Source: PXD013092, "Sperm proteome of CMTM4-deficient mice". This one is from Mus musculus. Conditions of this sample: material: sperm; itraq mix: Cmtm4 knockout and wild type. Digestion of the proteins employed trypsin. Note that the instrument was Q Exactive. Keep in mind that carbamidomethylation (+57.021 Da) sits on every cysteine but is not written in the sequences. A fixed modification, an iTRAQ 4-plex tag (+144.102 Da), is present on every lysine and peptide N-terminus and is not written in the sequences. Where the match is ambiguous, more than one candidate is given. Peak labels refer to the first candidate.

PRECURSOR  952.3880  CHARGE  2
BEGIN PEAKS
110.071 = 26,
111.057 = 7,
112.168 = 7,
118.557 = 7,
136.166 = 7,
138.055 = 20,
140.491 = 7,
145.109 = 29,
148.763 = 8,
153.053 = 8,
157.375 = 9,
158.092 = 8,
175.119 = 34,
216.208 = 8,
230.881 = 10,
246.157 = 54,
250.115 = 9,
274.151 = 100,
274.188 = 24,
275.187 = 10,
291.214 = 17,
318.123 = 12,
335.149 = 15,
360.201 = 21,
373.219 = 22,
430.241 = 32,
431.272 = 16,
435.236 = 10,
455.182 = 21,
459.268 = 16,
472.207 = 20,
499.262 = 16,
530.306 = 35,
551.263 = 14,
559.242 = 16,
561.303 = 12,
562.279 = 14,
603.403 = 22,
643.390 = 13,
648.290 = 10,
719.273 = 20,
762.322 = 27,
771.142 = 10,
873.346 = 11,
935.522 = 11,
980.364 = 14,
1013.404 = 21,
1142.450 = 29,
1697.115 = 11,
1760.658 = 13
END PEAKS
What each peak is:
110.071,imm(H)
145.109,intact tag
158.092,y1-NH3
175.119,y1
246.157,a1
274.151,b1
318.123,y2-NH3
335.149,y2
373.219,b2
430.241,b3
455.182,y3-NH3
472.207,y3
559.242,y4
719.273,y5
762.322,b6
873.346,b7-H2O
1013.404,y7
1142.450,y8
Interpretation: EVGCGDEFFCSHCR (prob. 99%)
Modified residues: only the fixed ones; Calculated mass: 1902.7569 Da; Share of listed intensity explained: 54%; Cleavages seen: 10 of 13; Protein match: Iron-sulfur cluster co-chaperone protein HscB (Hscb, A0A0R4J0T0); Location: 48-61; Taxon: Mus musculus; Neutral mass: 1902.761 Da